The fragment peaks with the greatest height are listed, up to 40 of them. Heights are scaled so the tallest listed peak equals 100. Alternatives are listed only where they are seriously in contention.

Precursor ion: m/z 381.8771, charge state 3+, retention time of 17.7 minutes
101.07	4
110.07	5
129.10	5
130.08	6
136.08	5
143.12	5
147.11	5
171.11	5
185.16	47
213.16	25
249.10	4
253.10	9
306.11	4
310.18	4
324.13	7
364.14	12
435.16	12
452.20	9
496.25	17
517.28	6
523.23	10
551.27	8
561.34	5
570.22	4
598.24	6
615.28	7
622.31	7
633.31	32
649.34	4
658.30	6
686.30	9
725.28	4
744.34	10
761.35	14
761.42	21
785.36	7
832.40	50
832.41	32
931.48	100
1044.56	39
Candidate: VLVAQHDAYK - secure, 99%
Formula: C52H82N14O15
Calculated monoisotopic mass: 1142.6084 Da
Error: +0.9 ppm
Matched intensity: 69%
Bonds covered: 8 of 9
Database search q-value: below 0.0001
Source protein: Electron transfer flavoprotein subunit alpha, mitochondrial (Etfa, Q99LC5)
Residues: 76-85
Fragment matches:
* 931.48 = y8
* 832.40 = y7
* 185.16 = a2
* 1044.56 = y9
* 633.31 = y5
* 213.16 = b2
* 496.25 = y4
* 761.35 = y6
* 744.34 = y6-NH3
* 452.20 = internal AQHD
* 253.10 = internal HD
* 615.28 = y5-H2O
* 130.08 = y1-NH3
* 136.08 = imm Y
* 171.11 = internal VA
* 147.11 = y1
* 110.07 = imm H
* 101.07 = imm Q
* 310.18 = y2

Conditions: The biological source of the sample is Mus musculus. The study asks how dysbiosis (altered gut flora, for example after antibiotic treatment) changes protein levels in mouse liver and kidney, focusing on drug-metabolizing enzymes and transporters relevant to pharmacokinetics. Proteins were cut into peptides with trypsin. MS instrument: TripleTOF 5600.